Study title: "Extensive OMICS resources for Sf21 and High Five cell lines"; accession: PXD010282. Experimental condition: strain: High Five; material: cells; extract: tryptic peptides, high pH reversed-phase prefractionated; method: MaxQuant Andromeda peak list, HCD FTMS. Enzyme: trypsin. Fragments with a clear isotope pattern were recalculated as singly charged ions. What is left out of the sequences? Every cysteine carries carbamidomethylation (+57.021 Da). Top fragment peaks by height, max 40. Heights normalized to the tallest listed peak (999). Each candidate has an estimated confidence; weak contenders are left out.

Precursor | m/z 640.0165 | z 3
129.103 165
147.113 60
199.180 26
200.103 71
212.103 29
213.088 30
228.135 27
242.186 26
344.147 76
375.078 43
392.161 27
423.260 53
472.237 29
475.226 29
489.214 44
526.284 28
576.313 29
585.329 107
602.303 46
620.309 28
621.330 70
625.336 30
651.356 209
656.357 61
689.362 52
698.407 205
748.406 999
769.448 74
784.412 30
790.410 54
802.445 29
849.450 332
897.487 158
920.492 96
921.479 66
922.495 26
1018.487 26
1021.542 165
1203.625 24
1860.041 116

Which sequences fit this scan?
LKDDLIAQTATPPMYLK
Reliability: 0.99
Alternative assignments: n/a

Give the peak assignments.
y1-H2O = 129.103, y1 = 147.113, int(AQ) = 200.103, b2 = 242.186, int(DDL) = 344.147, int(PMY) = 392.161, y3 = 423.260, b4 = 472.237, int(PPMY) = 489.214, b10-H2O++ = 526.284, b5 = 585.329, y11-NH3++ = 602.303, b12-H2O++ = 625.336, y5 = 651.356, b6 = 698.407, y6 = 748.406, b7 = 769.448, y7 = 849.450, b8 = 897.487, y8 = 920.492, y9 = 1021.542, y11-NH3 = 1203.625

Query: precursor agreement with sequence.
The mass error is -0.2 ppm, as the calculated m/z is 640.0167.

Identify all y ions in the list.
y1, y3, y5, y6, y7, y8 and y9.

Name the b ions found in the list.
b2, b4, b5, b6, b7 and b8.